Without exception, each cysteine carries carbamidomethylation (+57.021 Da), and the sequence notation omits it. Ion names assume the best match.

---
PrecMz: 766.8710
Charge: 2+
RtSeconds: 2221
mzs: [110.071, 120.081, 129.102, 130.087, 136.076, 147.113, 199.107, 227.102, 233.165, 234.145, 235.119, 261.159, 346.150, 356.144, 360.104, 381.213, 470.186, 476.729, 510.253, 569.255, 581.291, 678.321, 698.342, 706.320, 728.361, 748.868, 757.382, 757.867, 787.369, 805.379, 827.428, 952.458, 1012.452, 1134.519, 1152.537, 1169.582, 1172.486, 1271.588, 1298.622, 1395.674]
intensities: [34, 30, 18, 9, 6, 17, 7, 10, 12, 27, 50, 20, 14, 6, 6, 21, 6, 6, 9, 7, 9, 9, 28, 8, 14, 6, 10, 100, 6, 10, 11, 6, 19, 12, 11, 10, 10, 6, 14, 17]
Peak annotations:
147.113  y1 +K
234.145  y2 +S
381.213  y3 +F
510.253  y4 +E
581.291  y5 +A
728.361  y6 +F
827.428  y7 +V
1169.582  y10 +ENV
1298.622  y11 +E
1395.674  y12 +P
698.342  y12²⁺
235.119  b2 +HP
706.320  b6
805.379  b7 +V
952.458  b8 +F
476.729  b8²⁺
1152.537  b10 +AE
129.102  y1-H2O
130.087  y1-NH3
346.150  b3-H2O
787.369  b7-H2O
1134.519  b10-H2O
678.321  a6
757.867  p-H2O²⁺
199.107  int PE-CO
227.102  int PE
356.144  int PEE
470.186  int PEEN
569.255  int PEENV
110.071  Imm-H
120.081  Imm-F
Proposed sequence: HPEENVVFAEFSK, 0.99
Monoisotopic mass: 1531.7307 Da
Precursor error: -2.1 ppm
Intensity explained: 85%
Bonds covered: 10 of 12
Protein match: HMG box domain-containing protein (PSYICH_LOCUS7776, A0A9P0GC46)
Protein positions: 246-258
Species: Psylliodes chrysocephalus
Observed mass: 1531.727 Da

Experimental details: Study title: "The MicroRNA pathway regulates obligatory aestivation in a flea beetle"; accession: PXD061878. Sample species: Psylliodes chrysocephalus. Sample details: material: whole body, adult females (pool of 4). The protease here was trypsin. Precursors were fragmented using HCD; instrument: Q Exactive.